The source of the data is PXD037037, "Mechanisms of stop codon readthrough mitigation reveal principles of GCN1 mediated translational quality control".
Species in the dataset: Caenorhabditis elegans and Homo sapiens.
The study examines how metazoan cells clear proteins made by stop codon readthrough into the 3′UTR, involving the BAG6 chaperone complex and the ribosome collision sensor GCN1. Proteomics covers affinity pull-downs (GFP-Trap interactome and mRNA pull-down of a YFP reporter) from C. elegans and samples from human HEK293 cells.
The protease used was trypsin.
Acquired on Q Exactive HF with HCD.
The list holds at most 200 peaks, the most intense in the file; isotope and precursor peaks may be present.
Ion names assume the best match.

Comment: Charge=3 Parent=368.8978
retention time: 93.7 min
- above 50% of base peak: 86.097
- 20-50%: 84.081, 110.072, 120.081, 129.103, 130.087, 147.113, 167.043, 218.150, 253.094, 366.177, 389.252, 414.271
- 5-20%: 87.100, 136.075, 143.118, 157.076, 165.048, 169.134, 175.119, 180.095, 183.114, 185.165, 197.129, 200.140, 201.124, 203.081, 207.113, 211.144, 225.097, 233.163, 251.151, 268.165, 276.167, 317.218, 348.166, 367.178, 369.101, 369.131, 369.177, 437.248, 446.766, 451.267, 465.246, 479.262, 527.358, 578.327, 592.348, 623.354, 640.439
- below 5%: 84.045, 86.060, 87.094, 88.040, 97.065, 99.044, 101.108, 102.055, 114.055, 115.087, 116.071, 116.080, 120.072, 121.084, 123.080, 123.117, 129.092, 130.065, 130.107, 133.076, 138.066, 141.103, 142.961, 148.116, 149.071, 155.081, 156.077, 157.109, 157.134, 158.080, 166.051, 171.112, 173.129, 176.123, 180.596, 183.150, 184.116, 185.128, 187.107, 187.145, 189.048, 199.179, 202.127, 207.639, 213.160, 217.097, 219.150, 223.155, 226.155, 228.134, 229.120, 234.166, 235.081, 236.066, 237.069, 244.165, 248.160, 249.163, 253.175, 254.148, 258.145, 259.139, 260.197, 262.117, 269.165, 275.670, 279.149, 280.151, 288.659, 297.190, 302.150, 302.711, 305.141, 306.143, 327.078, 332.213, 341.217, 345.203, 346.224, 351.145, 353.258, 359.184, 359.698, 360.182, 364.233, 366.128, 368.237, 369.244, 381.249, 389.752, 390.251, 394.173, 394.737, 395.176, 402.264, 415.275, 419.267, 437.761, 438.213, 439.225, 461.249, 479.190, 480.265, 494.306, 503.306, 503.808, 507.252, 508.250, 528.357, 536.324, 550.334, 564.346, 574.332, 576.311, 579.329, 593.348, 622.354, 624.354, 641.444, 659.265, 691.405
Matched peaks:
84.081,imm K-NH3
86.097,imm L/I
87.100,imm L/I 13C
88.040,imm D
101.108,imm K
110.072,imm H
129.103,y1-H2O+
130.087,y1-NH3+
130.107,y1-H2O+ 13C
143.118,int(VA-CO)
147.113,y1+
148.116,y1+ 13C
169.134,int(PV-CO)
171.112,int(VA)
183.150,int(LP-CO)
185.165,a2+
197.129,int(PV)
200.140,y2-H2O+
201.124,y2-NH3+
202.127,y2-NH3+ 13C
207.639,y4++
211.144,int(LP)
213.160,b2+
218.150,y2+
223.155,int(HL-CO)
225.097,int(DH-CO)
229.120,int(LD)
251.151,int(HL)
253.094,int(DH)
268.165,int(PVA)
317.218,y3+
364.233,int(HLL)
366.177,int(LDH)
367.178,int(LDH) 13C
381.249,int(LPVA)
389.252,y7++
389.752,y7++ 13C
390.251,y7++ 13C2
394.737,b7++
414.271,y4+
415.275,y4+ 13C
437.248,a4+
437.761,y8-H2O++
446.766,y8++
465.246,b4+
479.262,int(LDHL)
480.265,int(LDHL) 13C
494.306,y9-H2O++
503.306,y9++
503.808,y9++ 13C
527.358,y5+
528.357,y5+ 13C
550.334,a5+
578.327,b5+
579.329,b5+ 13C
640.439,y6+
641.444,y6+ 13C
Assignment: VLDHLLPVAK
Confidence: very strong, 99%
Precursor error: +1.2 ppm | Explained intensity: 61% | Protein's organism: Caenorhabditis elegans | Order not shown by the fragments: none